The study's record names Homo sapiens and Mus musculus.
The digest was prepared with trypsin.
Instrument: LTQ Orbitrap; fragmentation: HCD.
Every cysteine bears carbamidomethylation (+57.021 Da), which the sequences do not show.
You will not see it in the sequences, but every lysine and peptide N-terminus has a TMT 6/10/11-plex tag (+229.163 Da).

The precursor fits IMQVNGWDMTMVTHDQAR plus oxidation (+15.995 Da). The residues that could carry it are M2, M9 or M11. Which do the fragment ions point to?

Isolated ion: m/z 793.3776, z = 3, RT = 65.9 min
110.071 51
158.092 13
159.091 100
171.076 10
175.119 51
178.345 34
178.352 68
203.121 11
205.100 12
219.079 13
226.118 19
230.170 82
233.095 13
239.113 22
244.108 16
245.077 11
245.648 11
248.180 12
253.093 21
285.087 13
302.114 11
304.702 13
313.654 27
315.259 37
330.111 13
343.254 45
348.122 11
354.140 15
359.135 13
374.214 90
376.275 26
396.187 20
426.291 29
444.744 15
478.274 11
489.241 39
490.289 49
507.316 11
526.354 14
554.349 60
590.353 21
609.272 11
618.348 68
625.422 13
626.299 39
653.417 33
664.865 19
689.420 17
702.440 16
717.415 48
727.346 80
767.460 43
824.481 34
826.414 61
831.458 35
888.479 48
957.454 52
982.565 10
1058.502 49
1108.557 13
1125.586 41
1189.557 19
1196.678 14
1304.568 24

A fit to b2 at 490.289, b3 at 618.348 and b6 at 888.479 is obtained with M2 and not with M9. Checked against b2 at 490.289, b3 at 618.348 and y8 at 957.454: M2 fits, no fit for M11. The modification resides on M2; written in full, IM[Oxidation]QVNGWDMTMVTHDQAR.

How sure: high, 99%
What each peak is: y1 +R (175.119), y3 +QA (374.214), y4 +D (489.241), y5 +H (626.299), y5^2 (313.654), y6 +T (727.346), y7 +V (826.414), y8 +M (957.454), y9 +T (1058.502), y11 +DM (1304.568), b1 +I (343.254), b2 +M[Oxidation] (490.289), b3 +Q (618.348), b4 +V (717.415), b5 +N (831.458), b6 +G (888.479), y1-NH3 (158.092), y5-NH3 (609.272), b2-CH4SO (426.291), b3-CH4SO (554.349), b4-CH4SO (653.417), b5-CH4SO (767.460), b6-CH4SO (824.481), b8-CH4SO (1125.586), a1 (315.259), a3 (590.353), a4 (689.420), precursor^2 (1189.557), internal-MT-CO (205.100), internal-MT (233.095), internal-TH (239.113), internal-GW (244.108), internal-HD (253.093), internal-WD (302.114), internal-DMT-H2O (330.111), internal-DMT (348.122), internal-THD (354.140), internal-GWD (359.135), Imm-H (110.071), Imm-W (159.091), tag ion (230.170)